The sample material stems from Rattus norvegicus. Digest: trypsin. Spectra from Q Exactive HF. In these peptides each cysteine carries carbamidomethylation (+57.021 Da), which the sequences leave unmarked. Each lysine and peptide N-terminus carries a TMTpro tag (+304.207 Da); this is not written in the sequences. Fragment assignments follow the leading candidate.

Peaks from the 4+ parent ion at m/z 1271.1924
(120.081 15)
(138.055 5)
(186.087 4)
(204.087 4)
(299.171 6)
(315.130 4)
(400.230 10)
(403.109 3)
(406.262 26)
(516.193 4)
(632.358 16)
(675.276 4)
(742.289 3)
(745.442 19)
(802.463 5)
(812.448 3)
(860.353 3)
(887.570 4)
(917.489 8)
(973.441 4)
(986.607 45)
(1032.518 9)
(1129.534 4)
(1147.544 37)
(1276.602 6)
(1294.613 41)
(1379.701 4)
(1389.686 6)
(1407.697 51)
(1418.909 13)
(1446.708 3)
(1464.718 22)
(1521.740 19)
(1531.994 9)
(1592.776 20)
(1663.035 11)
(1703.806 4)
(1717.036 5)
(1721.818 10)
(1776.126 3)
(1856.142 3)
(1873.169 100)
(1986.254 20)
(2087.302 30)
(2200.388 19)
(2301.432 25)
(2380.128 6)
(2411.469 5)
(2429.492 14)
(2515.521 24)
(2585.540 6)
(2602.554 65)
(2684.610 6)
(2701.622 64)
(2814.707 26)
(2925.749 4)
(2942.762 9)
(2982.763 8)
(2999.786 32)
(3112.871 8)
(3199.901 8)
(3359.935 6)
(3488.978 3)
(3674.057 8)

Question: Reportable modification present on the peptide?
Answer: No modifications to list.

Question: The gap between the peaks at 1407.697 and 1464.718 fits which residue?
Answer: A gap of 57.021 fits glycine (G), residue mass 57.021.

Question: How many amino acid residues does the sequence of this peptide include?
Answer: 40 amino acid residues.

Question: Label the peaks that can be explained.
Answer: 400.230 (y4); 986.607 (y7 +PGK); 1418.909 (y8 +K); 1531.994 (y9 +L); 1663.035 (y10 +M); 1776.126 (y11 +L); 1873.169 (y12 +P); 1986.254 (y13 +L); 2087.302 (y14 +T); 2200.388 (y15 +L); 2301.432 (y16 +T); 2429.492 (y17 +Q); 406.262 (b1 +T); 632.358 (b3 +PE); 745.442 (b4 +L); 802.463 (b5 +G); 917.489 (b6 +D); 1032.518 (b7 +D); 1147.544 (b8 +D); 1294.613 (b9 +F); 1407.697 (b10 +L); 1464.718 (b11 +G); 1521.740 (b12 +G); 1592.776 (b13 +A); 1721.818 (b14 +E); 2380.128 (b20); 1856.142 (y12-NH3); 2411.469 (y17-H2O); 2585.540 (y19-H2O); 2684.610 (y20-H2O); 2925.749 (y22-H2O); 2982.763 (y23-H2O); 1129.534 (b8-H2O); 1276.602 (b9-H2O); 1389.686 (b10-H2O); 1446.708 (b11-H2O); 1703.806 (b14-H2O); 1379.701 (a10); 186.087 (GQ internal); 299.171 (LGQ internal); 315.130 (GGAE internal); 403.109 (GDDD internal); 887.570 (PLMLK internal); 120.081 (imm(F))

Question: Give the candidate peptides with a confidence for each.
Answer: TPELGDDDFLGGAECSLGQIVSSQTLTLPLMLKPGKPAGR
Chance of being right: 99%
Runners-up: n/a

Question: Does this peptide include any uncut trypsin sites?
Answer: None present.

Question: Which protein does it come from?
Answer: Copine-1 (Cpne1, D4A1R8), residues 84 to 123.

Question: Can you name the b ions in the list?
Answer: b1, b3, b4, b5, b6, b7, b8, b9, b10, b11, b12, b13, b14 and b20.

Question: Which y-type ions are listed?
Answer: y4, y7, y8, y9, y10, y11, y12, y13, y14, y15, y16 and y17.